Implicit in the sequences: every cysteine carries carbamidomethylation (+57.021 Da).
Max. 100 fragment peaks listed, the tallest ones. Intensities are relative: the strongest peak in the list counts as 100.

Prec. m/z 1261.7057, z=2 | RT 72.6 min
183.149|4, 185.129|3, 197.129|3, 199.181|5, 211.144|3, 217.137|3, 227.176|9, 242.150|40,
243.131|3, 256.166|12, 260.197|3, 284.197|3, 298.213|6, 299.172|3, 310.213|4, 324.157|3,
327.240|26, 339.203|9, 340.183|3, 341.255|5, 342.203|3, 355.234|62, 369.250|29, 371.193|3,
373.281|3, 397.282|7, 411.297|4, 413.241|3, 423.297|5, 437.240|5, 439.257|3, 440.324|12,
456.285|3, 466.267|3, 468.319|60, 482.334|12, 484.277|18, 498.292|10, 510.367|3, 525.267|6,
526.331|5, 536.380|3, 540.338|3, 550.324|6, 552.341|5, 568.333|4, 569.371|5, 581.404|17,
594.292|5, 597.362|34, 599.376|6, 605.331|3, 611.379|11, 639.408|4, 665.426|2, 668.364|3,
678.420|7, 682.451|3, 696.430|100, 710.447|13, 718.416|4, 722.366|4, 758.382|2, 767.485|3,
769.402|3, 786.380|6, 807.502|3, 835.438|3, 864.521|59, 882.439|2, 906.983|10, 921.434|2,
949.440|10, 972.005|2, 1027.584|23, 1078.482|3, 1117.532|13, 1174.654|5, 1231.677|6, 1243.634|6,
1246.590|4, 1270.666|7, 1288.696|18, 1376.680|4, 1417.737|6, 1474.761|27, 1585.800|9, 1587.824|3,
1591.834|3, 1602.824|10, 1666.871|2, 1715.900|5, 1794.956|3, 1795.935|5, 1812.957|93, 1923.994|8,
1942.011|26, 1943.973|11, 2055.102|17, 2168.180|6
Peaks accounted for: 260.197 y2 +LK, 373.281 y3 +L, 599.376 y5 +PE, 696.430 y6 +P, 864.521 y8 +PA, 1027.584 y9 +Y, 1174.654 y10 +F, 1231.677 y11 +G, 1288.696 y12 +G, 1417.737 y13 +E, 1474.761 y14 +G, 1602.824 y15 +Q, 1715.900 y16 +I, 1812.957 y17 +P, 906.983 y17^2+, 1942.011 y18 +E, 2055.102 y19 +I, 2168.180 y20 +I, 242.150 b3 +VAA, 355.234 b4 +I, 468.319 b5 +I, 581.404 b6 +I, 710.447 b7 +E, 807.502 b8 +P, 678.420 y6-18, 1585.800 y15-17, 1794.956 y17-18, 1795.935 y17-17, 327.240 a4, 440.324 a5, 682.451 a7, 183.149 internal-PI-28, 185.129 internal-AI, 199.181 internal-II-28, 211.144 internal-PI, 227.176 internal-II, 243.131 internal-IE, 256.166 internal-AAI, 298.213 internal-AII, 299.172 internal-IQG, 324.157 internal-PPE, 339.203 internal-PIQ, 340.183 internal-IEP, 369.250 internal-AAII, 411.297 internal-AIII, 437.240 internal-PPEL, 525.267 internal-PIQGE, 550.324 internal-PPELL, 605.331 internal-PAPPEL
What it could be:
#1 VAAIIIEPIQGEGGFYPAPPELLK: 99%
Precursor mass error: +5.4 ppm | Intensity explained: 74% | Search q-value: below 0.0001 | From protein: 4-aminobutyrate--2-oxoglutarate transaminase (GPY51_03980, A0A6L9JJV2) | Location: 199-222 | Organism: Photorhabdus laumondii | Neutral mass: 2521.397 Da | Order not fixed by the main ion series: V1-A3, P17-A18, P20-E21, L23-K24

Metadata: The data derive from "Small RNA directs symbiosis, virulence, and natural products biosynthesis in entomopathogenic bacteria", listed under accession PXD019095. The sample originates from Photorhabdus laumondii. Proteolysis was carried out with trypsin. The instrument in this experiment was Q Exactive.